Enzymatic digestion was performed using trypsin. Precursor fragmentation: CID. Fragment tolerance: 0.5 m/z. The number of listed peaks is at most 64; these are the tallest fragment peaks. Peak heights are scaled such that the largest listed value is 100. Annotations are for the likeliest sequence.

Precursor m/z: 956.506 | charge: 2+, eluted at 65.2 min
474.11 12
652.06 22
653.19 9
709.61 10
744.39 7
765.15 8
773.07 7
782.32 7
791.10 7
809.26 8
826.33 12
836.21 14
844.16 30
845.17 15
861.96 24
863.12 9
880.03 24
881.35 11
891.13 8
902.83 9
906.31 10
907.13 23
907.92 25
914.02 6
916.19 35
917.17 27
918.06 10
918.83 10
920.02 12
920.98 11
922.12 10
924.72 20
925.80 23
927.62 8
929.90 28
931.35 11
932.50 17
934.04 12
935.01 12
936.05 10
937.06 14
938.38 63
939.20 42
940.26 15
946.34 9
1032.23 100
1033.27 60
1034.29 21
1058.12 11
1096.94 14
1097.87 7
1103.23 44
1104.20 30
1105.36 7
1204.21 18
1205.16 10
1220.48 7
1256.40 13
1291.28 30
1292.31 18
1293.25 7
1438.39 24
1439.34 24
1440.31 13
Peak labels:
mz,ion
652.06,y5
765.15,y6 +I
836.21,y7 +A
1032.23,y9 +PV
1103.23,y10 +A
1204.21,y11 +T
1291.28,y12 +S
1438.39,y13 +F
474.11,b5
809.26,b8 +FST
880.03,b9 +A
791.10,b8-H2O
861.96,b9-H2O
1058.12,b11-H2O
653.19,y5 13C
863.12,b9-H2O 13C
1033.27,y9 13C
1104.20,y10 13C
1205.16,y11 13C
1292.31,y12 13C
1439.34,y13 13C
Best match: ISSSVFSTAPVAIYQVDK
Certainty: 0.90
Modified residues: none; Elemental formula: C87H138N20O28; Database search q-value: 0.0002; Measured neutral mass: 1910.997 Da; Stretches of unproven order: I1-V5, P10-V11, Y14-K18